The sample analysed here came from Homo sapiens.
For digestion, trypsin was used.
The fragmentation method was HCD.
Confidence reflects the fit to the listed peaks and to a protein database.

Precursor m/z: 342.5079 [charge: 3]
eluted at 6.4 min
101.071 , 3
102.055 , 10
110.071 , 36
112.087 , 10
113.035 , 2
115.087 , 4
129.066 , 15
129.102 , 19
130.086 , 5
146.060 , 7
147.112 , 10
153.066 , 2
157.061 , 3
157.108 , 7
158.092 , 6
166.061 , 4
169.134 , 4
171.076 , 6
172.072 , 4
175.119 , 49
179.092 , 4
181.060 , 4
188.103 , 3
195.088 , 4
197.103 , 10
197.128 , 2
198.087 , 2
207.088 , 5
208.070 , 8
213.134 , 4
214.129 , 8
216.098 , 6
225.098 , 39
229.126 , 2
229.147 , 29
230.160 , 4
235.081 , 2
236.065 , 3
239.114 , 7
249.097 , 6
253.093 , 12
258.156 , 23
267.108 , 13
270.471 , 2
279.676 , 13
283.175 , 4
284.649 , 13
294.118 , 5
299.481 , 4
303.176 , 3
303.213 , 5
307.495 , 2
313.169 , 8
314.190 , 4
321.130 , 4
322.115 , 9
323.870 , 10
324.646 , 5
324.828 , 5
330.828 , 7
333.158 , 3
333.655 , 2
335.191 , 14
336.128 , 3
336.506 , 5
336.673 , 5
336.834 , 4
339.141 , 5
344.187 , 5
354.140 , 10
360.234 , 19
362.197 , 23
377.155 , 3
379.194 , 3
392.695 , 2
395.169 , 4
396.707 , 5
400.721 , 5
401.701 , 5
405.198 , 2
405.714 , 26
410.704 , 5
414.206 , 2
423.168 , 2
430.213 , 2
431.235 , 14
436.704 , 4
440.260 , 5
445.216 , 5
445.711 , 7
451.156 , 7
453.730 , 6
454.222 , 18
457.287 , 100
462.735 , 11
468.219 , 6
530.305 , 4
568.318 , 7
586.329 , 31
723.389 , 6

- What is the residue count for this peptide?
  The peptide is 9 residues long.

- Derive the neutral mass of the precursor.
  Applying (m/z − 1.00728) × 3 yields 1024.502 Da.

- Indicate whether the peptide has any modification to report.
  None.

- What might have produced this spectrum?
  TNSHEPGKR
Chance of being right: 99%

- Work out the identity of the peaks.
  175.119 is y1, 303.213 is y2, 360.234 is y3, 457.287 is y4, 229.147 is y4++, 586.329 is y5, 723.389 is y6, 362.197 is y6++, 405.714 is y7++, 462.735 is y8++, 216.098 is b2, 157.108 is y1-H2O, 158.092 is y1-NH3, 440.260 is y4-NH3, 568.318 is y5-H2O, 396.707 is y7-H2O++, 453.730 is y8-H2O++, 454.222 is y8-NH3++, 198.087 is b2-H2O, 188.103 is a2, 336.506 is precursor-H2O+++, 336.834 is precursor-NH3+++, 197.103 is internal-SH-CO, 207.088 is internal-SH-H2O, 225.098 is internal-SH, 239.114 is internal-HE-CO, 249.097 is internal-HE-H2O, 267.108 is internal-HE, 283.175 is internal-PGK, 321.130 is internal-NSH-H2O, 336.128 is internal-SHE-H2O, 339.141 is internal-NSH, 354.140 is internal-SHE, 102.055 is imm E, 110.071 is imm H, 112.087 is imm R-NH3

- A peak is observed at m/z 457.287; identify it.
  m/z 457.287 is assigned as y4, that is, the last 4 residues (PGKR), charge 1+.